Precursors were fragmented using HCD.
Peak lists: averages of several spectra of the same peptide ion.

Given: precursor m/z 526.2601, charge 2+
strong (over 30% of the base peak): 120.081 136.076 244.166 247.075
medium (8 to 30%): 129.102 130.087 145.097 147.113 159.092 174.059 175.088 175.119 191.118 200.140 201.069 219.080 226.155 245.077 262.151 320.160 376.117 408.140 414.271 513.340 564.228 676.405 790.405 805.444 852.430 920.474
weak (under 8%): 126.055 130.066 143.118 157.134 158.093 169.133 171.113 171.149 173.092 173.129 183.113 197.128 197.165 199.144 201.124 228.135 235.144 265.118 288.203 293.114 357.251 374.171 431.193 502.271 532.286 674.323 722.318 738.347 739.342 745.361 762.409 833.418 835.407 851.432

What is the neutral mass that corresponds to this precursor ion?
1050.506 Da, from (m/z − 1.00728) × 2.

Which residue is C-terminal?
Lysine, K.

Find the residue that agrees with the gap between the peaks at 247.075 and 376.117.
Delta = 129.042; match: glutamate (E) (residue mass 129.043).

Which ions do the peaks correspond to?
147.11 y1 +K | 244.17 y2 +P | 357.25 y3 +L | 414.27 y4 +G | 513.34 y5 +V | 676.41 y6 +Y | 805.44 y7 +E | 920.47 y8 +D | 247.08 b2 +MD | 376.12 b3 +E | 129.10 y1-H2O | 130.09 y1-NH3 | 226.16 y2-H2O | 219.08 a2 | 320.16 int. YVG | 408.14 int. DEY | 136.08 Y immonium

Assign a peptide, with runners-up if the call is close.
MDEYVGLPK [99%]